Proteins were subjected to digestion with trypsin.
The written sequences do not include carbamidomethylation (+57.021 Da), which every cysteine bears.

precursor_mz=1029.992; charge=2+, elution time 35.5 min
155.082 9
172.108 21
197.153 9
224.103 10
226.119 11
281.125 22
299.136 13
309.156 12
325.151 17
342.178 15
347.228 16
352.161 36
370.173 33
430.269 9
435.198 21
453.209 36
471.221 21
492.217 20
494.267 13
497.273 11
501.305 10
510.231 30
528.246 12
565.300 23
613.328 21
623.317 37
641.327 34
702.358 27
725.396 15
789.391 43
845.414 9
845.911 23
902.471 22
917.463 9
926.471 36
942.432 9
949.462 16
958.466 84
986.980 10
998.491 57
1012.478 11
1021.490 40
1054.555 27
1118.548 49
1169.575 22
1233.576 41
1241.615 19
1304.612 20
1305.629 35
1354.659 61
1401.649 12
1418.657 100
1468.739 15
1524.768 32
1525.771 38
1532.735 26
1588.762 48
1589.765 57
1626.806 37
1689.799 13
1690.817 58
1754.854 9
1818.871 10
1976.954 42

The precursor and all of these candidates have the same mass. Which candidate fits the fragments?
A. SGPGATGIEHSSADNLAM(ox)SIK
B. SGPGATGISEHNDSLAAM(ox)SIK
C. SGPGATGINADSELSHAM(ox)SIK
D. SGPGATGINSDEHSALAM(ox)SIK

Choice C (SGPGATGINADSELSHAM(ox)SIK). Per candidate, the matched b and y ions number 12 for A, 12 for B, 18 for C and 13 for D.

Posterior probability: 0.99
Fragment annotation: y13+ 1418.657 | y13-CH4SO+ 1354.659 | y15+ M+1 1589.765 | y10+ 1118.548 | y15+ 1588.762 | y7+ 789.391 | y11+ 1233.576 | precursor-NH3++ 1021.490 | y15-CH4SO+ M+1 1525.771 | b8-H2O+ 623.317 | b5-H2O+ 352.161 | b6-H2O+ 453.209 | b8+ 641.327 | b5+ 370.173 | y15-CH4SO+ 1524.768 | b7-H2O+ 510.231 | y10-CH4SO+ 1054.555 | y6+ 702.358 | y5+ 565.300 | y8+ 902.471 | y11-CH4SO+ 1169.575 | b4-H2O+ 281.125 | a8+ 613.328 | b6+ 471.221 | y12+ 1304.612 | y3+ 347.228 | y19-NH3++ 949.462 | a5+ 342.178 | y7-CH4SO+ 725.396 | y4+ 494.267 | b4+ 299.136 | y16+ 1689.799 | b7+ 528.246 | PGA internal 226.119 | PGATGI internal 497.273 | b3-H2O+ 224.103 | y5-CH4SO+ 501.305 | y4-CH4SO+ 430.269 | GP internal 155.082 | y16++ 845.414